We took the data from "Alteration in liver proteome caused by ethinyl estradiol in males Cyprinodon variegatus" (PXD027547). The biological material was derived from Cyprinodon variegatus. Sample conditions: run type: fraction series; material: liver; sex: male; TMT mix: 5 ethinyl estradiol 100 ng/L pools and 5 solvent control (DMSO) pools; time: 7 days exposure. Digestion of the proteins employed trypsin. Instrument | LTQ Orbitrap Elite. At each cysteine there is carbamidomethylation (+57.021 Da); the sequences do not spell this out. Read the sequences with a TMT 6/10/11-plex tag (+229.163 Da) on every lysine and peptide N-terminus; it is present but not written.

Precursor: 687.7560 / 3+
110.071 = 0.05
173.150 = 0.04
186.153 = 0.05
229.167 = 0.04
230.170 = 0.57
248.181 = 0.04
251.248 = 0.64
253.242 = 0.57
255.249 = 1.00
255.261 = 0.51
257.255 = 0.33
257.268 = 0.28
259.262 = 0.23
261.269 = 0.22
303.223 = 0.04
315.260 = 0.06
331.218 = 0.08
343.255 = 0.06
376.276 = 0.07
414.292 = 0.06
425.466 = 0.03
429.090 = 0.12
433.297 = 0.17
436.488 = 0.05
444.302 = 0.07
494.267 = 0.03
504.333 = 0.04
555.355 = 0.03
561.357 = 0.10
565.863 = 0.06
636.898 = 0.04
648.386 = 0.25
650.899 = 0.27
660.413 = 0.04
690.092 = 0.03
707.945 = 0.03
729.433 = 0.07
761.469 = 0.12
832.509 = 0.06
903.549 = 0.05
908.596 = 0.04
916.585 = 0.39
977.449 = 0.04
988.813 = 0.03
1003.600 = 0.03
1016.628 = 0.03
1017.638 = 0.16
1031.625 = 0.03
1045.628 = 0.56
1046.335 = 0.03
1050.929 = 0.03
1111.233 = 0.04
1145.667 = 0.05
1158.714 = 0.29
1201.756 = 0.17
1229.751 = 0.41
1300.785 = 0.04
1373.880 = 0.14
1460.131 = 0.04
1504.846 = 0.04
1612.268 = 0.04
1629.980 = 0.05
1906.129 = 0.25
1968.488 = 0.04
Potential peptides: {"TIKN[Deamidated]EIAALSGAGK": "secure"}
PTMs: deamidation on N4
Theoretical neutral mass: 2060.2450 Da
Explained intensity: 42%
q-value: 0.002
Ions assigned:
- 230.170: whole tag
- 303.223: a1
- 331.218: b1
- 376.276: y1
- 433.297: y2
- 444.302: b2
- 504.333: y3
- 561.357: y4
- 648.386: y5
- 650.899: b8++
- 761.469: y6
- 832.509: y7
- 903.549: y8
- 916.585: b4
- 1016.628: y9
- 1017.638: a5
- 1045.628: b5
- 1145.667: y10
- 1158.714: b6
- 1201.756: a7
- 1229.751: b7
- 1300.785: b8